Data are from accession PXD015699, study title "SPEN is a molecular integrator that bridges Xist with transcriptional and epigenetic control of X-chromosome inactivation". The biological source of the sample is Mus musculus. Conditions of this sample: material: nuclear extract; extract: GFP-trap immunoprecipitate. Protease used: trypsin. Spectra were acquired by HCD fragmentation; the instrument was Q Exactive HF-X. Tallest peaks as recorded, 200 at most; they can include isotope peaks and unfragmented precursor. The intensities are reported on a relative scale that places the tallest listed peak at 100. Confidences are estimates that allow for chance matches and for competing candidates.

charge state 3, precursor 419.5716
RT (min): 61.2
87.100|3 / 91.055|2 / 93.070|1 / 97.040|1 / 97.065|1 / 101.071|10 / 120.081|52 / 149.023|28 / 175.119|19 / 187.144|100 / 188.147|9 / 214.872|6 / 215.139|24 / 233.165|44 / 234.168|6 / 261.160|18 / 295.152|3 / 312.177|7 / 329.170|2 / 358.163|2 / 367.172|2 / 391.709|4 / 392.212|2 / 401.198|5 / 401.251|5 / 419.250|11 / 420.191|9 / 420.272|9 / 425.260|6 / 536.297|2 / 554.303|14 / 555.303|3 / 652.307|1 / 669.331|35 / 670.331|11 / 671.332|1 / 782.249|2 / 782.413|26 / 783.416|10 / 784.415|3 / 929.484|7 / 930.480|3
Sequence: TILFIDEIHR (confident)
Modifications: none; Chemical formula: C58H93N15O16; Precursor error: +0.4 ppm; Backbone bonds with an ion: 8 of 9; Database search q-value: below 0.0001; Source protein: ATPase WRNIP1 (Wrnip1, Q91XU0)
What each peak is: 120.081 (Imm-F), 175.119 (y1), 187.144 (a2), 188.147 (a2 iso1), 215.139 (b2), 233.165 (internal LF-CO), 234.168 (internal LF-CO iso1), 261.160 (internal LF), 295.152 (y2-NH3), 312.177 (y2), 358.163 (internal IDE), 391.709 (y6^2), 392.212 (y6^2 iso1), 425.260 (y3), 536.297 (y4-H2O), 554.303 (y4), 555.303 (y4 iso1), 652.307 (y5-NH3), 669.331 (y5), 670.331 (y5 iso1), 671.332 (y5 iso2), 782.413 (y6), 783.416 (y6 iso1), 784.415 (y6 iso2), 929.484 (y7), 930.480 (y7 iso1)